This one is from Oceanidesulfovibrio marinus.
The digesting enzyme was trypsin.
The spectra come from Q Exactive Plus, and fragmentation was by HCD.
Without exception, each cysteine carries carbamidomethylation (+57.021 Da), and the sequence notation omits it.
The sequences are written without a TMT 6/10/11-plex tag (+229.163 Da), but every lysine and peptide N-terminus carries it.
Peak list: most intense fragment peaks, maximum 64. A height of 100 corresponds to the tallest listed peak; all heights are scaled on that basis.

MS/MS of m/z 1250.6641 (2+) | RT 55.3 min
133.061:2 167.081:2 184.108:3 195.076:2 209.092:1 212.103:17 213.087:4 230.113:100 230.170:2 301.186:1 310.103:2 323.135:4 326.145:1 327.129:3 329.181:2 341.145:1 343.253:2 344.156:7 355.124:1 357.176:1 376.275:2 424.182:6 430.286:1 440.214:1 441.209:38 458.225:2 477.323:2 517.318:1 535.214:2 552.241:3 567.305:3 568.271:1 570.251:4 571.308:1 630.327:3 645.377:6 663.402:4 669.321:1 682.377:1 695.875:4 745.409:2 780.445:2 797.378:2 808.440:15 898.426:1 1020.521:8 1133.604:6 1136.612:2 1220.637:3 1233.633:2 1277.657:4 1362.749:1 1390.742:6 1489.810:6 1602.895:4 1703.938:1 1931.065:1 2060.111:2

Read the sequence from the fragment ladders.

The neutral mass calculated from the precursor m/z 1250.6641 and charge 2+ is 2499.314 Da.

Reading from the C-terminal end, the y series starts at water plus a proton (19.018):
y1 133.061: +114.043 = N
y2 230.113: +97.052 = P
y3 344.156: +114.043 = N
y4 441.209: +97.053 = P
y5 570.251: +129.042 = E
y 797.378: +227.127 = a gap consistent with A + R, or L/I + N, or Q + V
y 898.426: +101.048 = T
From the last y ion to the whole peptide (MH+): 1601.89 = a gap, not read here

The b-ion series, read from the N-terminus, with a start of 1.007 (one proton):
b1 343.253: +342.246 = L/I with the terminal +229.16
b2 430.286: +87.033 = S
b3 517.318: +87.032 = S
b4 645.377: +128.059 = Q
b5 808.440: +163.063 = Y
b7 1020.521: +212.081 = a gap consistent with D + P
b8 1133.604: +113.083 = L/I
b9 1220.637: +87.033 = S
b10 1277.657: +57.020 = G
b11 1390.742: +113.085 = L/I
b12 1489.810: +99.068 = V
b13 1602.895: +113.085 = L/I
b14 1703.938: +101.043 = T
b 1931.065: +227.127 = a gap consistent with A + R, or L/I + N, or Q + V
b 2060.111: +129.046 = E

So far the sequence reads LSSQY{212.081}LSGLVLT{227.127}EPNPN, with masses in place of the unread parts. I and L are not distinguished.

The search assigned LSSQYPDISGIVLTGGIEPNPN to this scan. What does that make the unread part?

PD accounts for the 212.081 gap (calc. 212.080).
GGI accounts for the 227.127 gap (calc. 227.127).
Whole peptide: calculated 2499.306 Da, measured 2499.314.

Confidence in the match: 99%
Fragment matches:
ion	m/z
y1	133.061
y2-H2O	212.103
y2-NH3	213.087
y2	230.113
tag ion	230.170
int EPN-H2O	323.135
y3-H2O	326.145
y3-NH3	327.129
int LTGG	329.181
int EPN	341.145
b1	343.253
y3	344.156
int GGIE	357.176
y4-NH3	424.182
b2	430.286
y4	441.209
b3	517.318
y5-H2O	552.241
y5	570.251
b4	645.377
a5	780.445
y8	797.378
b5	808.440
y9	898.426
b7	1020.521
b8	1133.604
b9	1220.637
b10	1277.657
a11	1362.749
b11	1390.742
b12	1489.810
b13	1602.895
b14	1703.938
b17	1931.065
b18	2060.111